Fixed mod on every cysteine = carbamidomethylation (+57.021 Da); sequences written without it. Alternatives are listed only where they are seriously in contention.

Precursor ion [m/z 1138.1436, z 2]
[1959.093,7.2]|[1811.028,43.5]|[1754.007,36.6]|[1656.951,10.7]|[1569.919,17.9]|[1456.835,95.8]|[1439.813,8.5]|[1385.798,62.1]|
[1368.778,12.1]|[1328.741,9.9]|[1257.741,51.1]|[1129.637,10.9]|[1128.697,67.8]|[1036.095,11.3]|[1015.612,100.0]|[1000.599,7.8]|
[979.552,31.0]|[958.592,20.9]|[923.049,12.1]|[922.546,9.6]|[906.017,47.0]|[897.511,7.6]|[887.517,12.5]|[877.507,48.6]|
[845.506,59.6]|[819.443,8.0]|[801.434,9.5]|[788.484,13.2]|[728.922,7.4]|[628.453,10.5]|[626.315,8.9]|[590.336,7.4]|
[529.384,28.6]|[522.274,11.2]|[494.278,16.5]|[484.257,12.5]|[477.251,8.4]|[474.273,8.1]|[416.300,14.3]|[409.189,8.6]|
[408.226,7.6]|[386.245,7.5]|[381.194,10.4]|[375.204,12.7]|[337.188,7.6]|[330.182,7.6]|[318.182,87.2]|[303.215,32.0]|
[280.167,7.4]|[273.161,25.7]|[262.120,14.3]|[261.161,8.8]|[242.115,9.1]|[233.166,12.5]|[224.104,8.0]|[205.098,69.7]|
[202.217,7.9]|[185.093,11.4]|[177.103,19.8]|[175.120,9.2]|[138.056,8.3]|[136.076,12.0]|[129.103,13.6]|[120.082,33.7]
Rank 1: GFLFGPSLAQELGLGCVLIRK (confident)
Theoretical neutral mass: 2274.2558 Da | Backbone bonds with an ion: 18 of 20 | Species: Homo sapiens | Neutral mass: 2274.273 Da | Residues the ladder does not order: G1-F2, R20-K21
Ions assigned:
120.082 imm. F
129.103 y(1)-H2O
177.103 a(2)
185.093 internal-PS
205.098 b(2)
224.104 internal-GPS-H2O
233.166 internal-FL-CO
242.115 internal-GPS
261.161 internal-FL
303.215 y(2)
318.182 b(3)
416.300 y(3)
494.278 a(5)
522.274 b(5)
529.384 y(4)
626.315 internal-PSLAQE
628.453 y(5)
728.922 y(13) 2+
788.484 y(6)
801.434 b(8)-H2O
819.443 b(8)
845.506 y(7)
877.507 y(16) 2+
897.511 y(17)-NH3 2+
906.017 y(17) 2+
958.592 y(8)
979.552 y(18) 2+
1015.612 y(9)
1036.095 y(19) 2+
1128.697 y(10)
1257.741 y(11)
1368.778 y(12)-NH3
1385.798 y(12)
1439.813 y(13)-NH3
1456.835 y(13)
1569.919 y(14)
1656.951 y(15)
1754.007 y(16)
1811.028 y(17)

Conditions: Biological source: Homo sapiens. The proteins were cleaved with trypsin. The spectra were recorded with HCD fragmentation.